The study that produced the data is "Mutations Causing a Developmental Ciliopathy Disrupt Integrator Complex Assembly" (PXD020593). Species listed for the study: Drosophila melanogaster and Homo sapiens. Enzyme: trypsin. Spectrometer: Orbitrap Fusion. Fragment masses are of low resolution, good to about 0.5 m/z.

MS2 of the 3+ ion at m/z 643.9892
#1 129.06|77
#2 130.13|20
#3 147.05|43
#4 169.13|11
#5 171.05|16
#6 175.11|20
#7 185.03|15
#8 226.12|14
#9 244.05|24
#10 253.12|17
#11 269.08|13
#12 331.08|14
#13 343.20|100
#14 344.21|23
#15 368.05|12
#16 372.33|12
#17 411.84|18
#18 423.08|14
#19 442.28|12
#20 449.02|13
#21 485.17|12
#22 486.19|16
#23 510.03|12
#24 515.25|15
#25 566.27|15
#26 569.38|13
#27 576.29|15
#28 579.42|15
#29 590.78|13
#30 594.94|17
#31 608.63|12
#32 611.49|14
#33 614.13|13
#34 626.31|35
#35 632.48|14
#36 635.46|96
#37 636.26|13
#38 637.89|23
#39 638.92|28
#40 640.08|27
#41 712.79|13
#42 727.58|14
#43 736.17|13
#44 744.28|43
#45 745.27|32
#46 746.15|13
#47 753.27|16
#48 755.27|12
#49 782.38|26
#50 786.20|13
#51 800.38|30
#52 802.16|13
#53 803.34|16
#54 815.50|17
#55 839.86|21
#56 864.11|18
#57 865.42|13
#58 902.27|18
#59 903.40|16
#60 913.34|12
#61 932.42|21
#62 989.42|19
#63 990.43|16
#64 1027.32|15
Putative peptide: KDSPGPGNSTSSATNSVPVK, very strong
PTMs: none | Explained intensity: 42% | Bonds covered: 11 of 19 | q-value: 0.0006 | Protein: E3 ubiquitin-protein ligase Bre1 (Bre1, Q9VRP9) | Observed mass: 1928.946 Da
Ions assigned: 129.06 is y1-H2O; 147.05 is y1; 226.12 is b2-H2O; 244.05 is b2; 331.08 is b3; 343.20 is y3; 442.28 is y4; 485.17 is b5; 626.31 is y6-NH3; 635.46 is b14-H2O++; 744.28 is y7; 753.27 is b8; 800.38 is y17++; 815.50 is y8; 902.27 is y9; 989.42 is y10